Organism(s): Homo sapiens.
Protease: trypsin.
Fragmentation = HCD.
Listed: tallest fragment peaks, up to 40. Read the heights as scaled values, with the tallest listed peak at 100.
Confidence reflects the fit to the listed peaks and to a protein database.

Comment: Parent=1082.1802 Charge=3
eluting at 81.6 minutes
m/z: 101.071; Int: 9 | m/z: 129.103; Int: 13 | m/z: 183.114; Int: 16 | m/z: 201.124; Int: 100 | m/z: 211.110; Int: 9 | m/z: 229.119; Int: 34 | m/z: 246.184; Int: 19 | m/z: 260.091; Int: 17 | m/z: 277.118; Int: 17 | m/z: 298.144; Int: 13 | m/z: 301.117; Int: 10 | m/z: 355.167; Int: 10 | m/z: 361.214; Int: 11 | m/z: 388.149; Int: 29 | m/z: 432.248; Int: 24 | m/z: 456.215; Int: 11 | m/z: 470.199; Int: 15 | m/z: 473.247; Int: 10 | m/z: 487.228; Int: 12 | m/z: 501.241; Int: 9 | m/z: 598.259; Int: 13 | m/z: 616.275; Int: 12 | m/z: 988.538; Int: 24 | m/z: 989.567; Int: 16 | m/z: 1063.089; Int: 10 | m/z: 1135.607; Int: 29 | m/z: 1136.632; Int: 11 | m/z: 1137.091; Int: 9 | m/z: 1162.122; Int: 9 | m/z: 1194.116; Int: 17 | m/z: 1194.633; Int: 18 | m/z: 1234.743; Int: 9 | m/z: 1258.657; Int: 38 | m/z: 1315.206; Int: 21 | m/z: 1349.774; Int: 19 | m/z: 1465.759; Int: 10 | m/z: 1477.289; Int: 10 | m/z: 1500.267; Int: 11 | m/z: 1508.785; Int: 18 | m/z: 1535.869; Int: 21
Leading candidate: EVSGDQIEDM[Oxidation]FEQGKWDVFSENLLADVK, 60%
Interpreted peaks:
201.124: a2
229.119: b2
388.149: int SGDQ
1135.607: y10
432.248: y4
988.538: y9
246.184: y2
260.091: int SGD
129.103: y1-H2O
298.144: b3-H2O
598.259: b6-H2O
361.214: y3
355.167: b4-H2O
301.117: int GDQ
101.071: imm Q
211.110: b2-H2O